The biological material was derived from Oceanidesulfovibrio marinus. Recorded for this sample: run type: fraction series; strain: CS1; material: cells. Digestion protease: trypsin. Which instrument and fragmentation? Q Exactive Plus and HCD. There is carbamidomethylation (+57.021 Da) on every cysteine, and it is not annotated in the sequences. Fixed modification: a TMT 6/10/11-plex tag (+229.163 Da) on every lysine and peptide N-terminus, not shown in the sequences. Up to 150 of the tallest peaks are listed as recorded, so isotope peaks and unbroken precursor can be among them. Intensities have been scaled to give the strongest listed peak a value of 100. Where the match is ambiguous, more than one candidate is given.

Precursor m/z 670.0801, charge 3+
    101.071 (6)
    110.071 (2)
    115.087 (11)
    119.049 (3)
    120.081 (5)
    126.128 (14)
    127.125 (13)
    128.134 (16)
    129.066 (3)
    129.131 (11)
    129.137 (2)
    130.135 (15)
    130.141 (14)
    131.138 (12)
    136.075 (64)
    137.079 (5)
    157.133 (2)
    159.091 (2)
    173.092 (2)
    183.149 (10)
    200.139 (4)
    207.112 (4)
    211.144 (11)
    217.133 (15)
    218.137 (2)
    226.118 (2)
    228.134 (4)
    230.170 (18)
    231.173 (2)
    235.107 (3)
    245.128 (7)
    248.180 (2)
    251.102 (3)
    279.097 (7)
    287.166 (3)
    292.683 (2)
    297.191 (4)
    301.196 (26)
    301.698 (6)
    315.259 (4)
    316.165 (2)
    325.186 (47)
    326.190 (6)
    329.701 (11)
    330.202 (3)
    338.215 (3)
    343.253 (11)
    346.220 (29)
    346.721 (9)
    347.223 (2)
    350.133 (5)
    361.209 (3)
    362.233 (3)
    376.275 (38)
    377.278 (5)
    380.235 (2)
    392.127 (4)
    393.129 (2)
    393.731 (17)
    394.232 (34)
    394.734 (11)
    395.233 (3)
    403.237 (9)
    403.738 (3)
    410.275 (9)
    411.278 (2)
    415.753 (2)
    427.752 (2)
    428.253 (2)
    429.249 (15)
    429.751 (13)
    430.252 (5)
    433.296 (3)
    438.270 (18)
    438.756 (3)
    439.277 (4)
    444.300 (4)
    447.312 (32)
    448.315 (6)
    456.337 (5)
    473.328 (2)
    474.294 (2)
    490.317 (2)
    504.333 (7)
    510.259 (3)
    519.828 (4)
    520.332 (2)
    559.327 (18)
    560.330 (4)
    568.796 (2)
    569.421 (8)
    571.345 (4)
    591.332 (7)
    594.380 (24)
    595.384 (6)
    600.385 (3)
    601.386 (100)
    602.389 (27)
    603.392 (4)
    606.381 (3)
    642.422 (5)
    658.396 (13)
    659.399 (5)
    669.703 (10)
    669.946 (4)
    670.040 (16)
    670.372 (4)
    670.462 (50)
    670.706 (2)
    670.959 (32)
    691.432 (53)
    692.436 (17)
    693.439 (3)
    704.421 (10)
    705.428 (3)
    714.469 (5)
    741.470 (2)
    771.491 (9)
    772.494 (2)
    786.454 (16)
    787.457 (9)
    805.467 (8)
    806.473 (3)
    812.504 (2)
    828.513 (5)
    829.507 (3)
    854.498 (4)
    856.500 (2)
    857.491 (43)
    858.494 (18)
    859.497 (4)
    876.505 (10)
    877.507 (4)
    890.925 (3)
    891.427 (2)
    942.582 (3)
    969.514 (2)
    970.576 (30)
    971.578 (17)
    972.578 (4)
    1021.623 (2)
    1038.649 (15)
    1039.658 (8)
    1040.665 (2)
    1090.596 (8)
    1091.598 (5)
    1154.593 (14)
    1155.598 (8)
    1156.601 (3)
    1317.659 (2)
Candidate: ITDVQAIPLNIPQK - almost certain, 99%
Elemental formula: C86[13C]8H160N20[15N]2O25
Theoretical neutral mass: 2007.2134 Da
Error: +2.5 ppm
Bonds covered: 12 of 13
Observed mass: 2007.218 Da
Peak labels: y1 = 376.28, y2 = 504.33, y3 = 601.39, y3++ = 301.20, y4 = 714.47, y5 = 828.51, y7 = 1038.65, y7++ = 519.83, b1 = 343.25, b2 = 444.30, b3 = 559.33, b4 = 658.40, b5 = 786.45, b6 = 857.49, b7 = 970.58, y3-NH3++ = 292.68, y7-NH3 = 1021.62, a1 = 315.26, a7 = 942.58, internal PLN = 325.19, internal IPLN = 438.27, Imm-Q = 101.07, intact tag = 230.17, tag reporter = 126.13, tag reporter = 127.13, tag reporter = 128.13, tag reporter = 129.13, tag reporter = 129.14, tag reporter = 130.14, tag reporter = 130.14, tag reporter = 131.14, intact tag iso1 = 231.17, y3++ iso1 = 301.70, internal PLN iso1 = 326.19, y1 iso1 = 377.28, internal IPLN iso1 = 439.28, y7++ iso1 = 520.33, b3 iso1 = 560.33, y3 iso1 = 602.39, y3 iso2 = 603.39, b4 iso1 = 659.40, b5 iso1 = 787.46, b6 iso1 = 858.49, b6 iso2 = 859.50, b7 iso1 = 971.58, b7 iso2 = 972.58, y7 iso1 = 1039.66, y7 iso2 = 1040.67